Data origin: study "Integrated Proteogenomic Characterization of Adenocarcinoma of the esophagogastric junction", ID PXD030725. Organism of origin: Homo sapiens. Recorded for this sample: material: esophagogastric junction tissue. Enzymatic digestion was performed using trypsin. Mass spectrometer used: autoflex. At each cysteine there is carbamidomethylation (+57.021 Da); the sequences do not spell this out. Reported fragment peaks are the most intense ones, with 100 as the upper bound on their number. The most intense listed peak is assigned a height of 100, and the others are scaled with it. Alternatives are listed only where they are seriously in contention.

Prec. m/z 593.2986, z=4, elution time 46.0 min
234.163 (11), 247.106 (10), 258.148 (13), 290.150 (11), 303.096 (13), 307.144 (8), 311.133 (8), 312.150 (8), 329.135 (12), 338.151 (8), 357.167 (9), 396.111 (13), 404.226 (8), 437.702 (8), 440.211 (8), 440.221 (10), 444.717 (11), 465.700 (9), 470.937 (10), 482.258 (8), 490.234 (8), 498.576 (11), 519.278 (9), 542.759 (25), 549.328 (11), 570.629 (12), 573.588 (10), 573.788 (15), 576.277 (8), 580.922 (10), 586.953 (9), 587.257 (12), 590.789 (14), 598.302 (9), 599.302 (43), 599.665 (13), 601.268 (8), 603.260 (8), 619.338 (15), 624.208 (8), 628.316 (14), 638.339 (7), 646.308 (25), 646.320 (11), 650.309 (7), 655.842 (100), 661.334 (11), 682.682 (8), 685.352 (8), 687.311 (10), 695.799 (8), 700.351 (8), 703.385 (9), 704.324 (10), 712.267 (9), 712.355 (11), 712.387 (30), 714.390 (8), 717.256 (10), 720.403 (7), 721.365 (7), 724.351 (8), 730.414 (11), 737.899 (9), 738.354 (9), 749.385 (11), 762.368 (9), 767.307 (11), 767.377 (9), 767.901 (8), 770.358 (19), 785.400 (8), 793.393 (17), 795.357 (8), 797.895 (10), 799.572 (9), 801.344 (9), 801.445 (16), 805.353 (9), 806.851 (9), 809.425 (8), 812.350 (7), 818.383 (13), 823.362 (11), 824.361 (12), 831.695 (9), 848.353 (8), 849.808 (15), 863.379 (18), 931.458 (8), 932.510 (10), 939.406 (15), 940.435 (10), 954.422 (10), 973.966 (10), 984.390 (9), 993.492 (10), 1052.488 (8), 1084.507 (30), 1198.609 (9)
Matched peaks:
290.150  b3
542.759  y9^2+
590.789  y10-NH3^2+
599.302  y10^2+
655.842  y11^2+
661.334  y17^3+
687.311  b7-NH3
703.385  y12-H2O^2+
704.324  b7
712.387  y12^2+
721.365  y6
767.901  y13-H2O^2+
801.344  b8-NH3
818.383  b8
1084.507  y9
Ranking:
  FAAVNSNNEIIITDFHNHSVK (prob. 0.90)
Formula: C105H160N30O33
Error: -4.7 ppm
Intensity explained: 28%
Cleavages seen: 9 of 20
Observed mass: 2369.165 Da
Cleavage: one end was not made by the enzyme